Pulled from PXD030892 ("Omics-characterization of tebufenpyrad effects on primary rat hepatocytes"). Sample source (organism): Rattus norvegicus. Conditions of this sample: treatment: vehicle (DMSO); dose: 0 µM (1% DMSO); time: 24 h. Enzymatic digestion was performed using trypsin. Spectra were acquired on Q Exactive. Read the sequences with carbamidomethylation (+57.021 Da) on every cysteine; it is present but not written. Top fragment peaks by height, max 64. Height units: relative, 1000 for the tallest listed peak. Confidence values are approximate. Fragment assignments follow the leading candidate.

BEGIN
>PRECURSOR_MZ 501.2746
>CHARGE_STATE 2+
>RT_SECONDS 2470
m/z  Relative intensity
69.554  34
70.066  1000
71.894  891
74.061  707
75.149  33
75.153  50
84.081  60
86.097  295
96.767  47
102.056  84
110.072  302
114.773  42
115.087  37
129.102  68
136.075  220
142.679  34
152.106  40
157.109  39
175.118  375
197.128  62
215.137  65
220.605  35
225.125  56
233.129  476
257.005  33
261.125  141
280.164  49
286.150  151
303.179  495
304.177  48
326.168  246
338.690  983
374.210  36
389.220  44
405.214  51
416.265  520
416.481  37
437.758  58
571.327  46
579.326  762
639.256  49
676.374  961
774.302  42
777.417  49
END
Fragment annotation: 70.066 P immonium, 74.061 T immonium, 86.097 L/I immonium, 136.075 Y immonium, 157.109 y1-H2O, 175.118 y1, 197.128 a2, 215.137 internal LT, 225.125 b2, 233.129 internal PY-CO, 261.125 internal PY, 286.150 y2-NH3, 303.179 y2, 326.168 b3, 338.690 y5++, 389.220 y6++, 405.214 b4-H2O, 416.265 y3, 579.326 y4, 676.374 y5, 777.417 y6
Proposed peptides:
  (-17.03)-QLTPYIQR [confident]
Elemental formula: C46H72N12O13; Monoisotopic mass: 1000.5342 Da; Precursor error: +0.5 ppm; Source protein: Apolipoprotein A-IV (Apoa4, P02651); Taxon: Rattus norvegicus